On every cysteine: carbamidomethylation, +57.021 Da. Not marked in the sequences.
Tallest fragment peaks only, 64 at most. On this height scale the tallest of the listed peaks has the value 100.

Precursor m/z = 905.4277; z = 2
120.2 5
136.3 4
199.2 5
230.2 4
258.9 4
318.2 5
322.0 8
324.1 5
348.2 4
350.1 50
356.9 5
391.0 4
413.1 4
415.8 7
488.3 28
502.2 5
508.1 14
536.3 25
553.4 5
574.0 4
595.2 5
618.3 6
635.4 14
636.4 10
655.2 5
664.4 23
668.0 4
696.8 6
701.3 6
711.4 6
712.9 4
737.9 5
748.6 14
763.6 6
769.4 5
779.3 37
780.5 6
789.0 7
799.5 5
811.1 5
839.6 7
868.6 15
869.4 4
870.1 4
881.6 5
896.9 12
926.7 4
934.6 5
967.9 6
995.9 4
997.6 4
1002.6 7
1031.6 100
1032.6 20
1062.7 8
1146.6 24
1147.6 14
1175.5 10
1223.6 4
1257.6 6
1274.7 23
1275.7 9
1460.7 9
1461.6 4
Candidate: [Gln->pyro-Glu]-QTHWQDPWLFAQNR [almost certain, 99%]
Precursor mass error: +1.4 ppm
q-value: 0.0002
From protein: CoA ester lyase (mclA, P71503)
Location: 199-212
Precursor neutral mass: 1808.841 Da
Order not shown by the fragments: Q1-T2, A11-R14
Ions assigned:
488.3: y4+
635.4: y5+
748.6: y6+
934.6: y7+
1031.6: y8+
1146.6: y9+
574.0: y9++
1274.7: y10+
1460.7: y11+
799.5: y12++
350.1: b3+
536.3: b4+
664.4: b5+
779.3: b6+
1175.5: b9+
618.3: y5-NH3+
1257.6: y10-NH3+
120.2: imm(F)
780.5: b6+ M+1
1032.6: y8+ M+1
1147.6: y9+ M+1
1275.7: y10+ M+1
1461.6: y11+ M+1

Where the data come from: Species of origin: Methylorubrum extorquens PA1. Recorded for this sample: strain: PA1; material: bacterial cells. Proteins were subjected to digestion with trypsin. The mass spectrometer used was Orbitrap Fusion, with HCD as the fragmentation method. Fragment masses are of low resolution, good to about 0.5 m/z.